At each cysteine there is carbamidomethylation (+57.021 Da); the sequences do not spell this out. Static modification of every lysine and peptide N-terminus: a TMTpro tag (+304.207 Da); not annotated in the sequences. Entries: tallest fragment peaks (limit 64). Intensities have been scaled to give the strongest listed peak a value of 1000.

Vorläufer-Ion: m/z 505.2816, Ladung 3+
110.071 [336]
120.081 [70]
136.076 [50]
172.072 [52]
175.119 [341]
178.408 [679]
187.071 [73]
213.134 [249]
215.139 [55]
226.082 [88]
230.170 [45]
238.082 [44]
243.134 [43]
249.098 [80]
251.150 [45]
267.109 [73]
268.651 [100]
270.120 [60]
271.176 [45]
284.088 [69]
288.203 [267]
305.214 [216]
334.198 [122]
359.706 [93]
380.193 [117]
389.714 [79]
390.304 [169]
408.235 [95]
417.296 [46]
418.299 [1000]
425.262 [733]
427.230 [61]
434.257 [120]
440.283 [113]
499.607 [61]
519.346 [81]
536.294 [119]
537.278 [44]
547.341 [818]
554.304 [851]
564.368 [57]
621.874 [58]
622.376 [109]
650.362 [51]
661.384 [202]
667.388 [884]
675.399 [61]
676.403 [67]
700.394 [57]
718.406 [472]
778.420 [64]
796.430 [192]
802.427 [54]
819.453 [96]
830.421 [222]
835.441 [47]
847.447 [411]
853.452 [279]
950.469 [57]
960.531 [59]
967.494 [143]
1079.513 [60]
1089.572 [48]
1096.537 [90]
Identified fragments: 110.071 is immonium H, 172.072 is NG internal, 175.119 is y1, 187.071 is GE internal, 213.134 is y3 2+, 215.139 is EL-CO internal, 243.134 is EL internal, 249.098 is EH-H2O internal, 251.150 is HI internal, 267.109 is EH internal, 268.651 is y4-H2O 2+, 271.176 is y2-NH3, 288.203 is y2, 305.214 is whole tag, 334.198 is y5 2+, 380.193 is LEH internal, 389.714 is y6-H2O 2+, 390.304 is a1, 408.235 is y3-NH3, 418.299 is b1, 425.262 is y3, 427.230 is y7 2+, 499.607 is precursor-NH3 3+, 519.346 is a2, 536.294 is y4-H2O, 537.278 is y4-NH3, 547.341 is b2, 554.304 is y4, 650.362 is y5-NH3, 661.384 is b3, 667.388 is y5, 700.394 is b4-H2O, 718.406 is b4, 778.420 is y6-H2O, 796.430 is y6, 819.453 is a5, 830.421 is b5-NH3, 835.441 is y7-H2O, 847.447 is b5, 853.452 is y7, 950.469 is y8-NH3, 960.531 is b6, 967.494 is y8, 1079.513 is y9-NH3, 1089.572 is b7, 1096.537 is y9
Leading candidate: LENGELEHIR
Est. probability: 0.99
Formula: C59[13C]7H109N17[15N]2O21
Calculated monoisotopic mass: 1512.8221 Da
Precursor mass error: +0.6 ppm
Matched intensity: 84%
Bond coverage: 9 of 9
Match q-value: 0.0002
Source protein: Platelet-activating factor acetylhydrolase IB subunit alpha1 (PAFAH1B3, Q15102)
Taxon: Homo sapiens
Order not fixed by the main ion series: none

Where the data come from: Sample from Homo sapiens. The sample: strain: HCT116; material: cell lysate; extract: soluble fraction after 48-58 °C heat gradient; multiplexed treatments: water control, O-acetyl-ADP-ribose, ADP-ribose, nicotinamide, NAD, AMP (1 mM each). The protease here was trypsin. Instrument: Orbitrap Fusion Lumos (fragmentation by HCD).